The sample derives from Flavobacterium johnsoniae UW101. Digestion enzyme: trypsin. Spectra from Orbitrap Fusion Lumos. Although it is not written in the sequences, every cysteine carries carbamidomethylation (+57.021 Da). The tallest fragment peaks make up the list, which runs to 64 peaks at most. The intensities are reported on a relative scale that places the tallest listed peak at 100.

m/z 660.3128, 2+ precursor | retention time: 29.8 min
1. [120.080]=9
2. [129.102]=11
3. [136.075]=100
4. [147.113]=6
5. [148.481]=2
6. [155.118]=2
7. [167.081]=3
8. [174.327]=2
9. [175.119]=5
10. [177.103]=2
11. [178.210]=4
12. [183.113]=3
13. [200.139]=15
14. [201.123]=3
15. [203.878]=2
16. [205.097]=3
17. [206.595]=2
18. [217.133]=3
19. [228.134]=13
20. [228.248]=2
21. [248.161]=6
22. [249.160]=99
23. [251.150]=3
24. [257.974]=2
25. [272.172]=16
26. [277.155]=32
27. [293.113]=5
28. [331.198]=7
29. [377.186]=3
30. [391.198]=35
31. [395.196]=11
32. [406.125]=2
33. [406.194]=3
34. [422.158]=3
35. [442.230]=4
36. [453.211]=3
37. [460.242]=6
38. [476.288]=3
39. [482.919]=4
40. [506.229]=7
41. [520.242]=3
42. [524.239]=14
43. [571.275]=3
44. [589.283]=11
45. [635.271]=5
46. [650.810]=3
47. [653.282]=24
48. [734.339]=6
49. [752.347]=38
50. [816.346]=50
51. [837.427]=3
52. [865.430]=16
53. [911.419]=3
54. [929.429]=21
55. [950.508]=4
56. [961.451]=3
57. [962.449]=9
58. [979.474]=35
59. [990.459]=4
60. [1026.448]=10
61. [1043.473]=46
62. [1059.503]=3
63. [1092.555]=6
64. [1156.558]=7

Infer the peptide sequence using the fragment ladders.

The neutral mass is 1318.611 Da for the 2+ precursor at m/z 660.3128.

y ions in order from the C-terminus, measured from water plus a proton (19.018):
y1 147.113: +128.095 = K
y2 248.161: +101.048 = T
y3 395.196: +147.035 = M(+15.99)
y4 524.239: +129.043 = E
y5 653.282: +129.043 = E
y6 816.346: +163.064 = Y
y7 929.429: +113.083 = L/I
y8 1043.473: +114.044 = N
y9 1156.558: +113.085 = L/I
Between the last y ion and the whole peptide (MH+): 163.06 = Y

b ladder, starting at 1.007 for a proton, read from the N-terminus:
b2 277.155: +276.148 = a gap consistent with L/I + Y
b3 391.198: +114.043 = N

Matched peptide: YLNLYEEM[+15.9949]TK. Calculated mass: 1318.612 Da. The mass differences alone cannot distinguish L from I.

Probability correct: 0.99
Fragment matches: 147.113 [y_1] | 248.161 [y_2] | 395.196 [y_3] | 524.239 [y_4] | 653.282 [y_5] | 816.346 [y_6] | 929.429 [y_7] | 1043.473 [y_8] | 1156.558 [y_9] | 277.155 [b_2] | 391.198 [b_3] | 129.102 [y_1-H2O] | 331.198 [y_3-CH4SO] | 377.186 [y_3-H2O] | 460.242 [y_4-CH4SO] | 506.229 [y_4-H2O] | 589.283 [y_5-CH4SO] | 635.271 [y_5-H2O] | 752.347 [y_6-CH4SO] | 865.430 [y_7-CH4SO] | 911.419 [y_7-H2O] | 979.474 [y_8-CH4SO] | 1026.448 [y_8-NH3] | 1092.555 [y_9-CH4SO] | 249.160 [a_2] | 200.139 [int. LN-CO] | 228.134 [int. LN] | 293.113 [int. YE] | 406.125 [int. EEM[+15.9949]] | 422.158 [int. YEE] | 520.242 [int. NLYE] | 136.075 [immonium Y]